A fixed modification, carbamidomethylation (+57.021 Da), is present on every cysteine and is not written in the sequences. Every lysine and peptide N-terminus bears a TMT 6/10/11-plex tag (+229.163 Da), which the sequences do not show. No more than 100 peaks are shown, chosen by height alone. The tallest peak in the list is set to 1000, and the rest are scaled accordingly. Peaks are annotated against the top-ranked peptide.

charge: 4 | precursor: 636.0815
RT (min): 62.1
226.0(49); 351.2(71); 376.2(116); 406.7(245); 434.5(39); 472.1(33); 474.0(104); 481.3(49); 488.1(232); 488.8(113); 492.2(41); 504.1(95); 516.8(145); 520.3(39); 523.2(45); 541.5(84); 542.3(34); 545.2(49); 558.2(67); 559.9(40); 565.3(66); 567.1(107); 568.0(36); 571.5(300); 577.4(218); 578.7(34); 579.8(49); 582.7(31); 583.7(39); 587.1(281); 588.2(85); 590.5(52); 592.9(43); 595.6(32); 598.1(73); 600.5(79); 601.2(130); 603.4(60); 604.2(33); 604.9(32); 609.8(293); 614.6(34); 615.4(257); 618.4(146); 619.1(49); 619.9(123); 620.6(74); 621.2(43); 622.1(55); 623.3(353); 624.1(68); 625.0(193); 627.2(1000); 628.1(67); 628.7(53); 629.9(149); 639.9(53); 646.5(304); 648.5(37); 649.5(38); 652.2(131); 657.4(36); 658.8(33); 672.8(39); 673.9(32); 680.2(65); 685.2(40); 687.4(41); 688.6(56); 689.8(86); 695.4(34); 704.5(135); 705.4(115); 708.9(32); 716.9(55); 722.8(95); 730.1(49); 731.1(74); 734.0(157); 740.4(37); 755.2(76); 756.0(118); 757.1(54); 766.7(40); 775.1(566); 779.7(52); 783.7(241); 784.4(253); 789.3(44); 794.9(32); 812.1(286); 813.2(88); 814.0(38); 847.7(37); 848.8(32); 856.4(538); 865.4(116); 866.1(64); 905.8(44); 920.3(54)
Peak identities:
y1	376.2
b2	472.1
y2	504.1
b8(2+)	567.1
y12(3+)	577.4
b3	587.1
b3+i	588.2
y3-NH3	601.2
y3	618.4
y8(2+)	623.3
y11(2+)	783.7
b5	812.1
b5+i	813.2
y12-H2O(2+)	856.4
y12(2+)	865.4
Peptide: IEDPQYGTYYVDHLNQK
Probability: 99%
Modifications: only the fixed ones; Chemical formula: C110[13C]8H175N25[15N]2O35; Explained intensity: 26%; Bonds covered: 9 of 16; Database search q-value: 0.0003; Protein's organism: Mus musculus

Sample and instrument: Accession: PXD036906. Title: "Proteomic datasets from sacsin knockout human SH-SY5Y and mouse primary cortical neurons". In terms of species, the sample is from Mus musculus. Digest: trypsin. Method used for fragmentation: CID. Fragment tolerance: 0.5 m/z.